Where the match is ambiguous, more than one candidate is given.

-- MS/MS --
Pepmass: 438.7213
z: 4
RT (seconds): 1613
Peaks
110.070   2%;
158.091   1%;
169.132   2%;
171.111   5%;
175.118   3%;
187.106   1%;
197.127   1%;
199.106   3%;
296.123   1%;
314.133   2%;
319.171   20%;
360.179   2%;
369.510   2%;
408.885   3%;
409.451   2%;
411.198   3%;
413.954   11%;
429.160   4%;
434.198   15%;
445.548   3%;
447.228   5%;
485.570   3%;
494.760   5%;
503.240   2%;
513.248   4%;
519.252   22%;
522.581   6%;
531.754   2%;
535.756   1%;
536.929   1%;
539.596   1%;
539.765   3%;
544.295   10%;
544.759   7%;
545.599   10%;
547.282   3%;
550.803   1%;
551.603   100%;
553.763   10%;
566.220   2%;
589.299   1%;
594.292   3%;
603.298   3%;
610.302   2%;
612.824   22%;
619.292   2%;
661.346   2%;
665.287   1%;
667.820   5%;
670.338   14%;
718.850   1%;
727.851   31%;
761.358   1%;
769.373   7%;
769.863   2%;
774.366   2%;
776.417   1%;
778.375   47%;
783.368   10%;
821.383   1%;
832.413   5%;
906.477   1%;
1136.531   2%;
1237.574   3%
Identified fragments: y1 +R = 175.118, y3 +GS = 319.171, y4 +D = 434.198, y5 +L = 547.282, y8 +PST = 832.413, y9²⁺ +R = 494.760, y10²⁺ +V = 544.295, y11²⁺ +H = 612.824, y11³⁺ = 408.885, y12²⁺ +D = 670.338, y12³⁺ = 447.228, y13²⁺ +D = 727.851, y13³⁺ = 485.570, y14²⁺ +T = 778.375, y14³⁺ = 519.252, y15³⁺ +P = 551.603, y15⁴⁺ = 413.954, b2 +VP = 197.127, b6 = 665.287, b11²⁺ = 603.298, y1-NH3 = 158.091, y13-H2O²⁺ = 718.850, y14-H2O²⁺ = 769.373, y14-NH3²⁺ = 769.863, b11-H2O²⁺ = 594.292, a2 = 169.132, int. PT-CO = 171.111, int. PT = 199.106, int. PTD-H2O = 296.123, int. PTD = 314.133, int. PTDD = 429.160, int. PTDDH = 566.220, imm. H = 110.070
Matches: {"VPTDDHVRPSTLDGSR": "99%"}
Precursor mass error: -2.1 ppm
Matched intensity: 79%
Neutral mass: 1750.856 Da

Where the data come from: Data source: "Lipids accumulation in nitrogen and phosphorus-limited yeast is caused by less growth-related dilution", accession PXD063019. The study's record names Yarrowia lipolytica and Rhodotorula toruloides. Sample details: strain: IFO0880; material: cells; method: label-free data-dependent acquisition, Orbitrap Fusion Lumos. The digestion used trypsin. MS2 fragmentation method: HCD.